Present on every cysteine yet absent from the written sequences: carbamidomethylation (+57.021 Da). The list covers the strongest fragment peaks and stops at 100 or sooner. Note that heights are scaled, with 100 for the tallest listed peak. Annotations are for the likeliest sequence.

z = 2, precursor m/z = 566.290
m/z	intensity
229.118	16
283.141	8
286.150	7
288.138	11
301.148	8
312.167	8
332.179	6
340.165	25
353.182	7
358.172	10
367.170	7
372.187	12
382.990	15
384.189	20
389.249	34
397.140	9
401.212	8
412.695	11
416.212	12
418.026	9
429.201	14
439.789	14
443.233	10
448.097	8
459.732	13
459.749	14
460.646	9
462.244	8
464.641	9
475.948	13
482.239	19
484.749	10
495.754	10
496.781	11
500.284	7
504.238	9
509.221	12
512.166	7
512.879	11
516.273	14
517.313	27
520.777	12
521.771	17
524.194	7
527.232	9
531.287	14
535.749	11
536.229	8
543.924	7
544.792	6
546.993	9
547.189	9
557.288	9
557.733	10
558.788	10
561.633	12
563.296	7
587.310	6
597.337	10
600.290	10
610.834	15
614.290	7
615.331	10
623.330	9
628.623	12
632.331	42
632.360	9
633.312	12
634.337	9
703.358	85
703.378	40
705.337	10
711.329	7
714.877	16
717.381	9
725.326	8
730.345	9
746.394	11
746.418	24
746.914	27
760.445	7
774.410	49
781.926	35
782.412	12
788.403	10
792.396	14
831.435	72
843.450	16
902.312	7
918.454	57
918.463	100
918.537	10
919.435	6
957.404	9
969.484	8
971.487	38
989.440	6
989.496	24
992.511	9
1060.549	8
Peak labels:
b4-H2O 283.141
b4 301.148
b5-H2O 340.165
b5 358.172
y3 389.249
a6 401.212
y8 2+ 416.212
b6 429.201
y9 2+ 459.732
b7-H2O 482.239
y4-NH3 500.284
y4 517.313
y11-H2O 2+ 521.771
prec-H2O 2+ 557.288
y5 632.331
y6 703.378
b9-H2O 725.326
y7 774.410
y8 831.435
y9 918.463
y10-H2O 971.487
y10 989.496
y11 1060.549
Potential peptides:
1) AAASGAADQITR, very high, 99%
Elemental formula: C45H78N16O18
Monoisotopic mass: 1130.5680 Da
Neutral mass: 1130.565 Da
Order not fixed by the main ion series: I10-R12

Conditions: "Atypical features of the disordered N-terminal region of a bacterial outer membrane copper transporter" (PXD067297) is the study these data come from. The sample material stems from Caulobacter vibrioides NA1000. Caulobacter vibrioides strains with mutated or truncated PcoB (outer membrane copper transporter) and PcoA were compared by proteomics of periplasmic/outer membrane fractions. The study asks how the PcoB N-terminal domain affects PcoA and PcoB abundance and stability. The protease here was trypsin. Measurements were performed with timsTOF Pro as the instrument.